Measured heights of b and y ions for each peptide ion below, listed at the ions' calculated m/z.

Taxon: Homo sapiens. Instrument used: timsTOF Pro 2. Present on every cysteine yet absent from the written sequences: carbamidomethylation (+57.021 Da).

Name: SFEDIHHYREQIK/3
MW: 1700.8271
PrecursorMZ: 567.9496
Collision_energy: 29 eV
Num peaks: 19
235.108 25 b2
388.255 26 y3
418.735 30 y6(2+)
479.177 25 b4
487.264 30 y7(2+)
555.794 87 y8(2+)
592.261 27 b5
612.336 60 y9(2+)
657.797 34 b10(2+)
669.849 67 y10(2+)
673.399 19 y5
721.826 5 b11(2+)
729.320 16 b6
734.371 100 y11(2+)
778.368 29 b12(2+)
807.905 16 y12(2+)
836.462 26 y6
973.521 31 y7
1110.580 9 y8

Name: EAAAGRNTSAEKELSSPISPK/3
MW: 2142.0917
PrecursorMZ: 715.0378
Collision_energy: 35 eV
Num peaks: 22
244.166 60 y2
272.124 35 b3
331.198 58 y3
343.161 52 b4
541.334 50 y5
543.314 61 y10(2+)
607.835 42 y11(2+)
628.366 59 y6
658.315 100 b13(2+)
714.857 39 b14(2+)
715.398 20 y7
771.374 32 b8
801.890 52 b16(2+)
828.483 35 y8
858.406 8 b9
906.958 44 b18(2+)
929.444 21 b10
957.525 33 y9
972.013 48 y19(2+)
1058.486 49 b11
1085.620 23 y10
1186.581 34 b12

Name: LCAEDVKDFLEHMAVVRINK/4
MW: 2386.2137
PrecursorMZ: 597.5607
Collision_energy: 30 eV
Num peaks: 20
274.122 48 b2
345.159 46 b3
534.311 100 y9(2+)
589.229 27 b5
598.832 41 y10(2+)
629.409 28 y5
688.297 41 b6
728.478 31 y6
728.908 21 y12(2+)
729.340 42 b12(2+)
786.422 65 y13(2+)
799.515 65 y7
850.469 60 y14(2+)
930.555 44 y8
957.517 41 y16(2+)
1022.038 52 y17(2+)
1064.040 40 b18(2+)
1078.487 14 b9
1309.741 25 y11
1320.614 14 b11

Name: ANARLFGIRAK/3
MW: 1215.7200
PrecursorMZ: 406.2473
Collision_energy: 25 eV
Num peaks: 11
272.682 79 y5(2+)
374.251 56 y3
413.226 100 b4
480.809 82 y8(2+)
516.327 84 y9(2+)
535.815 83 b10(2+)
544.357 63 y5
573.349 79 y10(2+)
691.425 56 y6
730.399 49 b7
804.509 63 y7

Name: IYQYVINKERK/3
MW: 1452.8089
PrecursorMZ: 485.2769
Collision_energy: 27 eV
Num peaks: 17
277.155 24 b2
303.214 15 y2
337.701 21 y5(2+)
394.243 18 y6(2+)
405.213 16 b3
432.257 24 y3
443.777 23 y7(2+)
525.309 55 y8(2+)
560.352 19 y4
589.338 85 y9(2+)
667.345 16 b5
670.870 100 y10(2+)
674.394 31 y5
787.478 34 y6
886.547 30 y7
1049.610 21 y8
1177.669 19 y9

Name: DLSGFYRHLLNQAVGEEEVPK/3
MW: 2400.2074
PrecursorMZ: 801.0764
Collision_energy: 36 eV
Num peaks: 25
229.118 53 b2
244.166 100 y2
488.735 71 b8(2+)
545.277 65 b9(2+)
601.819 70 b10(2+)
656.841 38 y12(2+)
658.841 58 b11(2+)
722.870 43 b12(2+)
730.362 39 y6
758.389 41 b13(2+)
787.383 13 y7
807.923 35 b14(2+)
839.405 26 b7
886.452 36 y8
941.495 7 y16(2+)
957.489 30 y9
965.476 48 b17(2+)
976.464 21 b8
1029.998 40 b18(2+)
1043.539 48 y18(2+)
1079.532 35 b19(2+)
1087.055 54 y19(2+)
1089.548 21 b9
1199.590 22 y11
1202.632 26 b10

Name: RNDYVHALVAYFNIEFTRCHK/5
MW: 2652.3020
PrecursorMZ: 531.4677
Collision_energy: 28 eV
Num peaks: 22
386.178 21 b3
393.188 57 b6(2+)
428.707 52 b7(2+)
485.249 67 b8(2+)
489.235 42 y7(2+)
534.783 13 b9(2+)
545.777 38 y8(2+)
549.242 19 b4
570.301 100 b10(2+)
600.303 32 y4
602.798 26 y9(2+)
648.310 22 b5
651.833 24 b11(2+)
676.332 32 y10(2+)
701.351 29 y5
757.864 33 y11(2+)
782.389 28 b13(2+)
785.369 18 b6
848.420 17 y6
856.406 26 b7
977.462 23 y7
1139.596 20 b10

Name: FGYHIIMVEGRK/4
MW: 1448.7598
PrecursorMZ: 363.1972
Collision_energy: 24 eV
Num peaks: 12
294.677 88 y5(2+)
360.197 69 y6(2+)
360.235 73 y3
481.252 41 b8(2+)
489.278 100 y4
505.219 40 b4
588.346 48 y5
618.303 61 b5
719.387 43 y6
731.388 29 b6
832.471 26 y7
945.555 51 y8

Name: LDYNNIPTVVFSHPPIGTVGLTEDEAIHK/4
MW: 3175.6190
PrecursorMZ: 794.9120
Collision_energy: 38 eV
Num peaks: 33
284.172 65 y2
392.182 52 b3
397.256 28 y3
421.206 57 y7(2+)
468.293 46 y4
471.730 40 y8(2+)
506.225 49 b4
556.783 55 y10(2+)
597.336 31 y5
606.317 49 y11(2+)
620.267 60 b5
712.362 70 y6
733.352 100 b6
750.878 48 b13(2+)
790.420 36 y15(2+)
838.946 91 y16(2+)
841.405 41 y7
904.473 41 b16(2+)
907.476 56 y17(2+)
931.452 44 b8
942.453 45 y8
950.992 49 y18(2+)
1024.526 58 y19(2+)
1055.537 53 y9
1074.060 37 y20(2+)
1112.558 56 y10
1123.594 59 y21(2+)
1129.589 46 b10
1174.118 44 y22(2+)
1211.627 29 y11
1222.645 69 y23(2+)
1336.208 47 y25(2+)
1676.885 14 y16

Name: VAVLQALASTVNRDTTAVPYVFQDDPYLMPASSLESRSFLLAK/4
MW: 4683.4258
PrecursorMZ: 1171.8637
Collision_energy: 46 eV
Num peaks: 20
270.181 68 b3
511.324 51 b5
582.361 61 b6
662.391 47 b13(2+)
695.445 56 b7
766.482 12 b8
770.428 63 b15(2+)
820.952 54 b16(2+)
856.471 78 b17(2+)
906.005 100 b18(2+)
1005.540 63 y18(2+)
1053.630 23 b11
1159.131 37 b22(2+)
1167.673 36 b12
1184.596 81 y21(2+)
1258.130 54 y22(2+)
1307.665 66 y23(2+)
1337.742 41 y12
1437.723 23 y25(2+)
1487.257 34 y26(2+)